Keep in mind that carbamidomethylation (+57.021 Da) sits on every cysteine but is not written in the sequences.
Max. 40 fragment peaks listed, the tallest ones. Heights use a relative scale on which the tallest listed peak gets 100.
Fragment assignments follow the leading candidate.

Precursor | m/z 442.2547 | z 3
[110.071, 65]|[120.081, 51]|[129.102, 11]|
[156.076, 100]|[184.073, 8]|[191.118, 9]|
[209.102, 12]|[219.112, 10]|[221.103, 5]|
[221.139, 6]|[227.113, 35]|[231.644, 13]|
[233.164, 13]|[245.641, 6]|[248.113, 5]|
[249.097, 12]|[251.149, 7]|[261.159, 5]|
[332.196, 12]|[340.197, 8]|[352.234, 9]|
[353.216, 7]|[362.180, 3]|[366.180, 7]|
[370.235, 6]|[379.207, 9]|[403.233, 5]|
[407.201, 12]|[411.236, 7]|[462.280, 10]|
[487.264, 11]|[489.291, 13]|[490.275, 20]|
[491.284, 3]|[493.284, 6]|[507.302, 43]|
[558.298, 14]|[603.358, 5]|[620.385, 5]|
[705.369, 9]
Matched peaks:
ion	m/z
y1	156.076
y2	227.113
y3	340.197
y4	487.264
y5	558.298
y6	705.369
b4	507.302
b5	620.385
b8^2	493.284
y2-18	209.102
b3-18	352.234
b3-17	353.216
b4-18	489.291
b4-17	490.275
b4-17^2	245.641
b5-17	603.358
b7-17^2	411.236
int FA-28	191.118
int FA	219.112
int LF-28	233.164
int HL	251.149
int LF	261.159
int LFA	332.196
int FAF	366.180
int LQH	379.207
int AFLA	403.233
imm H	110.071
imm F	120.081
Candidates, best first:
1. KLQHLFAFLAH (secure, 99%)
Modified residues: none | Chemical formula: C65H97N17O13 | Calculated mass: 1323.7452 Da | Matched intensity: 84% | Organism: Homo sapiens | Observed mass: 1323.742 Da

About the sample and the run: Sampled organism(s): Homo sapiens. Fragmentation mode: HCD.